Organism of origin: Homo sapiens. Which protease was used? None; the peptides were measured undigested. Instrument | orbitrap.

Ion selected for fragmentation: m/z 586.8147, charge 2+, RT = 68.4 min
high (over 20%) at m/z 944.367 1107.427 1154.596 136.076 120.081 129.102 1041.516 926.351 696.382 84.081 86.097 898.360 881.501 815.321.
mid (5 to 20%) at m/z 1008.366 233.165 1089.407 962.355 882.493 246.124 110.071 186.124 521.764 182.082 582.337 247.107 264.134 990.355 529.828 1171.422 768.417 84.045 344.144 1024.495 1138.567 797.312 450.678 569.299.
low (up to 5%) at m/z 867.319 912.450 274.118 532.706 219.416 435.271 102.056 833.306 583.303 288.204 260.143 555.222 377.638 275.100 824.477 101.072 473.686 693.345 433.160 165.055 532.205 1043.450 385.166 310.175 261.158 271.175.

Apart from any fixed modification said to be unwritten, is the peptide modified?
No, nothing to report.

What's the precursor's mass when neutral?
The expression (m/z − 1.00728) × 2 evaluates to 1171.615 Da.

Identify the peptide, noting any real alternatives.
QYGKNFFRI
Reliability: firm, 99%

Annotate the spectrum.
84.045 Q-NH3 immonium; 84.081 K-NH3 immonium; 86.097 L/I immonium; 101.072 a1+; 120.081 F immonium; 136.076 Y immonium; 264.134 a2+; 271.175 y2-NH3+; 274.118 b2-H2O+; 275.100 b2-NH3+; 288.204 y2+; 435.271 y3+; 582.337 y4+; 696.382 y5+; 824.477 y6+; 881.501 y7+; 1024.495 b8-NH3+; 1041.516 b8+

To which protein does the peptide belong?
Arginine-glutamic acid dipeptide repeats protein (RERE, Q9P2R6), residues 410 to 418.

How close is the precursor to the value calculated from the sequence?
Since the calculated m/z is 586.8142, the error works out to +0.9 ppm.

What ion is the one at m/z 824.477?
mz=824.477; ion=y6+; description=the last 6 residues (KNFFRI), charge 1+

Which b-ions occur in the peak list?
b8.